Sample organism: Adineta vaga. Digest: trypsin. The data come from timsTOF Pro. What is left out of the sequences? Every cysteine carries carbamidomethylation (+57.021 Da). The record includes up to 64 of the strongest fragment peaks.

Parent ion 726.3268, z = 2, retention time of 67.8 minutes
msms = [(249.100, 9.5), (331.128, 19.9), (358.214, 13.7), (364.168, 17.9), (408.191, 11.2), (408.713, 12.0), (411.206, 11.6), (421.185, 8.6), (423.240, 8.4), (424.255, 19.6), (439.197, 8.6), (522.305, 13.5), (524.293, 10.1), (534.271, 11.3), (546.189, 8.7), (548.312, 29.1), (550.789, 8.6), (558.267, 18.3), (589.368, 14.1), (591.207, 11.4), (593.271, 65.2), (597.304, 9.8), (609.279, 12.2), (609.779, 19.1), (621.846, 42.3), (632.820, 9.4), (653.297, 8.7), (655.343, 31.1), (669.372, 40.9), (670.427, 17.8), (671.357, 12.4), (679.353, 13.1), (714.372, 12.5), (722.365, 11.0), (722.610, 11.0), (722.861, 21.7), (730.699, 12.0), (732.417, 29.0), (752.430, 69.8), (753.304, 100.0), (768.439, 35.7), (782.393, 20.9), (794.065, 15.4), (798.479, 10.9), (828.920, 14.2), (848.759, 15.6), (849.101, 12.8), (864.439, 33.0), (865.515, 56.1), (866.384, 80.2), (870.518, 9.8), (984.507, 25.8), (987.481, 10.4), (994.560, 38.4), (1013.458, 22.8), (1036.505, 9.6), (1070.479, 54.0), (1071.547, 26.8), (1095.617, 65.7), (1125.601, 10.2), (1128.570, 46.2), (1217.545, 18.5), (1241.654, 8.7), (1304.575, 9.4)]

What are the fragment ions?
408.191 = y3; 593.271 = y5; 753.304 = y6; 866.384 = y7; 1013.458 = y8; 1070.479 = y9; 1217.545 = y10; 609.279 = y10++; 1304.575 = y11; 439.197 = b4; 364.168 = b3-H2O; 421.185 = b4-H2O; 411.206 = a4

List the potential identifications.
  FSFGFLCGQCTK [99%]

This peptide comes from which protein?
Uncharacterized protein (EDS130_LOCUS31669, A0A815FMX7, Adineta ricciae), residues 24 to 35 (not unique: other genes encoding it, 7).

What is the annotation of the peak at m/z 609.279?
mz=609.279; ion=y10++; description=the last 10 residues (FGFLCGQCTK), charge 2+

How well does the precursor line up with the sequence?
The calculated m/z is 726.3259, so the error is +1.2 ppm.